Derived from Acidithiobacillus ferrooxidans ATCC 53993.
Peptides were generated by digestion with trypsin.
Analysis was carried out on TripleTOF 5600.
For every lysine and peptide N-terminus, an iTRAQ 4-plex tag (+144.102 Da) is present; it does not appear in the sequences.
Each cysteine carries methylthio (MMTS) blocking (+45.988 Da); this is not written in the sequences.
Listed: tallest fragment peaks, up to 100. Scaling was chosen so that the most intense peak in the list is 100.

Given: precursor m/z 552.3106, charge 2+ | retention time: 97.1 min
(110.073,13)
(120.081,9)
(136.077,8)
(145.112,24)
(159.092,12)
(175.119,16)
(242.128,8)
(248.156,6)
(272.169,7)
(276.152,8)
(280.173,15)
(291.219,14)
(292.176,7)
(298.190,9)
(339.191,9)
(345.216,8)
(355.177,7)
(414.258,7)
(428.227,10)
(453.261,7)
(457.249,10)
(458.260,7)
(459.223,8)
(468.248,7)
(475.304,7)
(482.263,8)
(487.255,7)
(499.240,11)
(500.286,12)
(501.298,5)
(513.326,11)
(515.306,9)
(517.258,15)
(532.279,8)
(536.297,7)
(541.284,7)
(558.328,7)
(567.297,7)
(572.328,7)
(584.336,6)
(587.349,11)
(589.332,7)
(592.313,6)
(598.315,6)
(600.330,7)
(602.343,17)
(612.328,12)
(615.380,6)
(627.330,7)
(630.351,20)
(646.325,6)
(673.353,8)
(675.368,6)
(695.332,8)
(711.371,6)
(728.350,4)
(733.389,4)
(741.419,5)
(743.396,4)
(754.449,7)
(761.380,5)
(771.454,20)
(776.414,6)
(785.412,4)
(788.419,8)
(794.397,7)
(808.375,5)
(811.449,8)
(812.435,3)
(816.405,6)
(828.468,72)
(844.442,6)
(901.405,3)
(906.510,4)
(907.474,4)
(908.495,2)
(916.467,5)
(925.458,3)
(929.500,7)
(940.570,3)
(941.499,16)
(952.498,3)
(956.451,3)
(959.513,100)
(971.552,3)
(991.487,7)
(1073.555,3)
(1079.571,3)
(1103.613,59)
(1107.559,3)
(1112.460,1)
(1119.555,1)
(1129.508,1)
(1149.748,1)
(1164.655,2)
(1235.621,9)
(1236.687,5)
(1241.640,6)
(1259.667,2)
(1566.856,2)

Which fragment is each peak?
159.092 = immonium W, 175.119 = y1, 248.156 = a1, 276.152 = b1, 457.249 = y3-NH3, 499.240 = b4-H2O, 500.286 = int SLWL, 517.258 = b4, 602.343 = a5, 612.328 = b5-H2O, 630.351 = b5, 771.454 = y6, 811.449 = y7-NH3, 816.405 = b6, 828.468 = y7, 929.500 = b7, 1103.613 = precursor

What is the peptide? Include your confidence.
MGPSLWLR
Assignment confidence: almost certain, 99%

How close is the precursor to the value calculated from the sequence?
Referenced to the computed m/z of 552.3112, the error is -1.2 ppm.